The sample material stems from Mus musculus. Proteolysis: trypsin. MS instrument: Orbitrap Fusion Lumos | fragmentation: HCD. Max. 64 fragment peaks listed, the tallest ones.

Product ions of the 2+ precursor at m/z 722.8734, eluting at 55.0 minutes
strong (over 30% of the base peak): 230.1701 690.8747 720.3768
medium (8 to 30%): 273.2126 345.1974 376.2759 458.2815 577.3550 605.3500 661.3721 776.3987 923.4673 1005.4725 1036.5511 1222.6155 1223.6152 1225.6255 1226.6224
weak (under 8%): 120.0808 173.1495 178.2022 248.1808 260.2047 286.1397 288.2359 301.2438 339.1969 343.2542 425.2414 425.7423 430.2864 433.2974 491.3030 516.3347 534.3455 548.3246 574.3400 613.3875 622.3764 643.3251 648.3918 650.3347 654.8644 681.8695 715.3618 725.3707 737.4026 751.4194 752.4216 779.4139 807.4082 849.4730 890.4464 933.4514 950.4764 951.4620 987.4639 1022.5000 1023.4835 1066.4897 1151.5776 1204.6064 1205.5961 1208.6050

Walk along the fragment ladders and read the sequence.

The precursor at m/z 722.8734 with charge 2+ has a neutral mass of 1443.732 Da.

y ladder as read from the C-terminus, with water plus a proton (19.018) as the base:
y1 376.2759: +357.2581 = K(+229.16)
y2 491.3030: +115.0271 = D
y4 725.3707: +234.0677 = maybe M(+15.99) + S; order not shown
y6 987.4639: +262.0932 = maybe D + F, or M + M; order not shown
Step from the last y ion to MH+: 457.28 = maybe D + L/I, or E + V, or M + P, after taking off the terminal +229.16; order not shown

The b-ion series, read from the N-terminus, with a start of 1.007 (one proton):
b1 345.1974: +344.1901 = D with the terminal +229.16
b2 458.2815: +113.0841 = L/I
b3 605.3500: +147.0685 = F
b4 720.3768: +115.0268 = D
b5 807.4082: +87.0314 = S
What is left from the last b ion to MH+ less water: 619.32 = a gap, left open

b 807.4082 plus y 491.3030 differs from the neutral mass plus two protons by 147.04 = M(+15.99)

So the match is [TMT6plex]-DLFDSM[Oxidation]DK[TMT6plex], and its mass works out to 1443.732 Da. Caveat: nothing in these steps tells L from I.

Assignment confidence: firm
Labelled peaks: 120.0808 -> immonium F | 230.1701 -> cleaved tag | 345.1974 -> b1 | 376.2759 -> y1 | 430.2864 -> a2 | 458.2815 -> b2 | 491.3030 -> y2 | 574.3400 -> y3-CH4SO | 577.3550 -> a3 | 605.3500 -> b3 | 661.3721 -> y4-CH4SO | 690.8747 -> parent-CH4SO++ | 720.3768 -> b4 | 725.3707 -> y4 | 776.3987 -> y5-CH4SO | 779.4139 -> a5 | 807.4082 -> b5 | 890.4464 -> b6-CH4SO | 923.4673 -> y6-CH4SO | 987.4639 -> y6 | 1005.4725 -> b7-CH4SO | 1036.5511 -> y7-CH4SO